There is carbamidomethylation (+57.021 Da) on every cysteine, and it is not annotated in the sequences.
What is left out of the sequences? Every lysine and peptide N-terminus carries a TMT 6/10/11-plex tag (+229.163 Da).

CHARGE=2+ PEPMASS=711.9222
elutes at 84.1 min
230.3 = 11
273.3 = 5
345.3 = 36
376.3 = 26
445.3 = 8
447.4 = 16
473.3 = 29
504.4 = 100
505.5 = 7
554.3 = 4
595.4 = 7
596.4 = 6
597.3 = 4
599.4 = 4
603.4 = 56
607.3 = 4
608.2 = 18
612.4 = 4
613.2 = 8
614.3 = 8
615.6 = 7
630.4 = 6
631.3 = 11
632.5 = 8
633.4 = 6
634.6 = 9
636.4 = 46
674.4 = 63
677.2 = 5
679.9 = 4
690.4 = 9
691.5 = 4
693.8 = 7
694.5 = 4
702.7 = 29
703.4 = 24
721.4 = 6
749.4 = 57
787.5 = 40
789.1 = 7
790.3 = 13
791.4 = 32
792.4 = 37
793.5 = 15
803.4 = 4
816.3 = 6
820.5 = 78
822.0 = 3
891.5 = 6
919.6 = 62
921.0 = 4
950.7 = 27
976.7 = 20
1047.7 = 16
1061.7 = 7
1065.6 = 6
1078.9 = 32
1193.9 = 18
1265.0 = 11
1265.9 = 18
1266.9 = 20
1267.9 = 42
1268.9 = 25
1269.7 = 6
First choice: DQYLAVGAK, probability 99%
Molecular formula: C59[13C]8H109N13[15N]2O18; Intensity explained: 64%; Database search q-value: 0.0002; Protein: Lupus brain antigen (PAPYR_366, A0ABQ8UXD1); Location: 780-788; Order taken from the database: none
Annotation: 504.4: y3, 820.5: b5, 674.4: y5, 919.6: b6, 749.4: b4, 603.4: y4, 636.4: b3, 787.5: y6, 345.3: b1, 1078.9: y8, 473.3: b2, 702.7: precursor-H2O^2, 950.7: y7, 376.3: y1, 976.7: b7, 608.2: a3, 447.4: y2, 1047.7: b8, 445.3: a2, 1061.7: y8-NH3, 505.5: y3 isotope, 891.5: a6, 803.4: b5-NH3

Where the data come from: Sample: Paratrimastix pyriformis. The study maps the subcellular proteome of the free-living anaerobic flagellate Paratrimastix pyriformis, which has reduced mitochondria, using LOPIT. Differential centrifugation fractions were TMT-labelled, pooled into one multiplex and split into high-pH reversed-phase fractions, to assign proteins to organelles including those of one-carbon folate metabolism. Experimental condition: material: cells; tmt channels: differential centrifugation subcellular fractions (LOPIT). Digestion was done with trypsin. The measurements used Orbitrap Fusion as the mass spectrometer and CID for fragmentation. Fragment tolerance: 0.5 m/z.